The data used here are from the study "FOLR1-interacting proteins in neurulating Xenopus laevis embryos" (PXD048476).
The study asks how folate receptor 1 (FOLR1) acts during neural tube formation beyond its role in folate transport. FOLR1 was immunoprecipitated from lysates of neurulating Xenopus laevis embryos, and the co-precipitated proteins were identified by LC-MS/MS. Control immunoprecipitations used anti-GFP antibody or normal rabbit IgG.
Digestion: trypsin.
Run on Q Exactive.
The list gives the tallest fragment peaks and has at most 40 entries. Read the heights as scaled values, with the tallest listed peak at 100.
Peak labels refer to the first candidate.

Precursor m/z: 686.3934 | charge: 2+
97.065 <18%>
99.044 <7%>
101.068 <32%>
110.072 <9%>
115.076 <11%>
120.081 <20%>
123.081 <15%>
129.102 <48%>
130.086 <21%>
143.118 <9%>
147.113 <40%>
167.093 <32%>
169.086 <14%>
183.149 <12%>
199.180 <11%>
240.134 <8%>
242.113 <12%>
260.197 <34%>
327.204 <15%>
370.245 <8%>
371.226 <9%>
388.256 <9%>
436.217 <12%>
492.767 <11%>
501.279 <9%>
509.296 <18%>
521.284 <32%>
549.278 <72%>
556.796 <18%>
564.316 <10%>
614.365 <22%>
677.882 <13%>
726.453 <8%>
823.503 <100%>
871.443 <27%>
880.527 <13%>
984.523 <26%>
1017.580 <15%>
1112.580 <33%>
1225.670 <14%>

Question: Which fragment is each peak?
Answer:
  147.113 y1 +K
  260.197 y2 +L
  388.256 y3 +Q
  726.453 y6 +PQI
  823.503 y7 +P
  1017.580 y8 +H(cam)
  509.296 y8++
  614.365 y10++ +PI
  242.113 b3 +SGP
  549.278 b5 +IH(cam)
  871.443 b8 +PPQ
  984.523 b9 +I
  492.767 b9++
  1112.580 b10 +Q
  556.796 b10++
  1225.670 b11 +L
  129.102 y1-H2O
  130.086 y1-NH3
  370.245 y3-H2O
  371.226 y3-NH3
  521.284 a5
  677.882 prec-NH3++
  564.316 int. PPQIQ
  110.072 immonium H

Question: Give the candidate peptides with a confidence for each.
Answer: SGPIH(cam)PPQIQLK
P(correct): 90%
Runners-up: nothing close

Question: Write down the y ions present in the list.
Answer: y1, y2, y3, y6, y7, y8 and y10.

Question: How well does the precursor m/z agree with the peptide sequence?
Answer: From the calculated m/z, 686.3908, an error of +3.8 ppm follows.